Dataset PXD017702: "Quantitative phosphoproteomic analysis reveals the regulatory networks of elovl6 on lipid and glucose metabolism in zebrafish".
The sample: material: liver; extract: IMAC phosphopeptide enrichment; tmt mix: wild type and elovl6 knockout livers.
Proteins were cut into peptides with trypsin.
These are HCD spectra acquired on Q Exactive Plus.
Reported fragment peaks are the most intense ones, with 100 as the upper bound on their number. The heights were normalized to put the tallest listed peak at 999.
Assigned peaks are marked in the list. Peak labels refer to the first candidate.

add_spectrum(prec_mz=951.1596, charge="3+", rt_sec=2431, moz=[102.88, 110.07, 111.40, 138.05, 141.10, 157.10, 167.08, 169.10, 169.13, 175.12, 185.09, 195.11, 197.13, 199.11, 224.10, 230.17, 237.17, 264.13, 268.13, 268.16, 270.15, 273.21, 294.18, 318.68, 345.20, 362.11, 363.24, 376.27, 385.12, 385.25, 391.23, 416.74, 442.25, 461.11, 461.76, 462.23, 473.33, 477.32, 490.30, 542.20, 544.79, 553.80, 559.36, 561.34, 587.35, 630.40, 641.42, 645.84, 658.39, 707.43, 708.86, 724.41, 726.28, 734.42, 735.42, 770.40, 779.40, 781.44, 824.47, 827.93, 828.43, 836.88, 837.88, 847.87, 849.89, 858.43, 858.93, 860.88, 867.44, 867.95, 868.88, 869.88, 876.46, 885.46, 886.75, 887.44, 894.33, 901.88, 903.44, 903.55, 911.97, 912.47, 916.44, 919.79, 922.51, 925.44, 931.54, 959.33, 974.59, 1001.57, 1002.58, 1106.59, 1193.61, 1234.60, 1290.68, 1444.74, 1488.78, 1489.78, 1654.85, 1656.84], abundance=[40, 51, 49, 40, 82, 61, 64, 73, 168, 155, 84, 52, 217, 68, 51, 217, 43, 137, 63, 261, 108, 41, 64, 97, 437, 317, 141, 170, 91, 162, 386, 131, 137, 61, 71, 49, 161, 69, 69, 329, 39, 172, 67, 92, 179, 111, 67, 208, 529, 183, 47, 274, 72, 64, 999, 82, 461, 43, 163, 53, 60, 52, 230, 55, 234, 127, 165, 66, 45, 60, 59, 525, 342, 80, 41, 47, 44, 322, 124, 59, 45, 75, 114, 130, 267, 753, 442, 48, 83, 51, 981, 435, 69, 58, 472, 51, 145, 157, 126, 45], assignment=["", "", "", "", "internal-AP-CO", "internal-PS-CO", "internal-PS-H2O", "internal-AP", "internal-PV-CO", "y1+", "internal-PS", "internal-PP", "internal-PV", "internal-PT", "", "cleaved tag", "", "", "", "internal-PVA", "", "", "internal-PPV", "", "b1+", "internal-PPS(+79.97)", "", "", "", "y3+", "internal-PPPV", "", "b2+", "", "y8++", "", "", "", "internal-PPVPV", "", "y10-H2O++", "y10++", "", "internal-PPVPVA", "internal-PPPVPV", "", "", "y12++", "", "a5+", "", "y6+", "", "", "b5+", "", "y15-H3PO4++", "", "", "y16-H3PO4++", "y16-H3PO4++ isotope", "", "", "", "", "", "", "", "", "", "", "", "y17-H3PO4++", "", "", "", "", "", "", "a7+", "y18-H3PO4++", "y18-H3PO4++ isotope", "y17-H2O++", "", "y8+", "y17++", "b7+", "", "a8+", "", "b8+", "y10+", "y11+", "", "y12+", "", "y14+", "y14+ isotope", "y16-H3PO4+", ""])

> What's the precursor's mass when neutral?
Subtract 1.00728 from the m/z and multiply the result by 3: 2850.457 Da.

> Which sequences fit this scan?
(+229.16)-DPPPVPVAPPS(+79.97)PTPSPSPTPNQPLR, probability 95%

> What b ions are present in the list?
b1, b2, b5, b7 and b8.